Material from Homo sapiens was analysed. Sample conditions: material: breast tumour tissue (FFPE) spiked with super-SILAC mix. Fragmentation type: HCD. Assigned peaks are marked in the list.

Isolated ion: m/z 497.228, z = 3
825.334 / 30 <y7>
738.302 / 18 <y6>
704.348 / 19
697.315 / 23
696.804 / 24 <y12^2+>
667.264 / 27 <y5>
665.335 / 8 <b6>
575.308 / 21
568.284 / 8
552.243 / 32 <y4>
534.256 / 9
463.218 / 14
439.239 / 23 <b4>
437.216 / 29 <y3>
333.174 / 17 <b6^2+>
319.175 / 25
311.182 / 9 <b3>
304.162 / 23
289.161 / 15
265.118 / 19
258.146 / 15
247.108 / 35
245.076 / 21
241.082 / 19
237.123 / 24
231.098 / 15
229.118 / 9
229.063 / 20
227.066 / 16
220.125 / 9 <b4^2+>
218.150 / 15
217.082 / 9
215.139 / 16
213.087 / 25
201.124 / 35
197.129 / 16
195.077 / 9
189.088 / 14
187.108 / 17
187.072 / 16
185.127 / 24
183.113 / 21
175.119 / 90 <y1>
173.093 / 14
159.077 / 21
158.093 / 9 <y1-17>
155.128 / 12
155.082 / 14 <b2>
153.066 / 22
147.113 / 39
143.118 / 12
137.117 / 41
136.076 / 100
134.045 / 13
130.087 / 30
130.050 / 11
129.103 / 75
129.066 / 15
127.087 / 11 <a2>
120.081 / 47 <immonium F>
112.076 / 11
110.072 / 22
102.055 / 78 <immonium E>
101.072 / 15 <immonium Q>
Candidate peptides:
1. PGRQPESADDFDR (prob. 99%)
Modified residues: none | Formula: C61H92N20O24 | Theoretical neutral mass: 1488.6593 Da | Cleavages seen: 10 of 12 | Protein: Protein RRP5 homolog (PDCD11, Q14690) | Measured neutral mass: 1488.662 Da | Stretches of unproven order: P5-E6, F11-D12